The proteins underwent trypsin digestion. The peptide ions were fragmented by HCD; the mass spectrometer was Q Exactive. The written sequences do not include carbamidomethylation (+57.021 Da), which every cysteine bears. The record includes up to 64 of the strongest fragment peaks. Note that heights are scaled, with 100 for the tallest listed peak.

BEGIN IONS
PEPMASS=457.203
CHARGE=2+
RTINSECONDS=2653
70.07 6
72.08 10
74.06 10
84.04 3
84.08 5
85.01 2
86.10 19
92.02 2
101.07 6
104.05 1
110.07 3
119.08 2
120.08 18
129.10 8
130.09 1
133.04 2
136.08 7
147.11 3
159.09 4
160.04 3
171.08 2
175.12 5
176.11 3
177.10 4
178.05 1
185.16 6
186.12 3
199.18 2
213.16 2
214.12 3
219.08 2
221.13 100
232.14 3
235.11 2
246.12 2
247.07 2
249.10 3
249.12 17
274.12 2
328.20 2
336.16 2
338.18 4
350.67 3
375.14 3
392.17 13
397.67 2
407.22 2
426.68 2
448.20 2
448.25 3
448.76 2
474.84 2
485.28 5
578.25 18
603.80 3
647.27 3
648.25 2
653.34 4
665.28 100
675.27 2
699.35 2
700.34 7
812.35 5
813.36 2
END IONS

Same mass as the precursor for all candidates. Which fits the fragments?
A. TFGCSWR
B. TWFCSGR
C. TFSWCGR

Choice C (TFSWCGR).

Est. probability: 99%
Ions assigned: a(1) at 74.06, F immonium at 120.08, C(cam) immonium at 133.04, W immonium at 159.09, y(1) at 175.12, a(2) at 221.13, y(2) at 232.14, int(FS) at 235.11, int(SW-CO) at 246.12, b(2) at 249.12, int(SW) at 274.12, b(3) at 336.16, y(3)-NH3 at 375.14, y(3) at 392.17, y(6)-H2O^2 at 397.67, parent-H2O^2 at 448.20, y(4) at 578.25, y(5)-H2O at 647.27, y(5)-NH3 at 648.25, y(5) at 665.28, y(6) at 812.35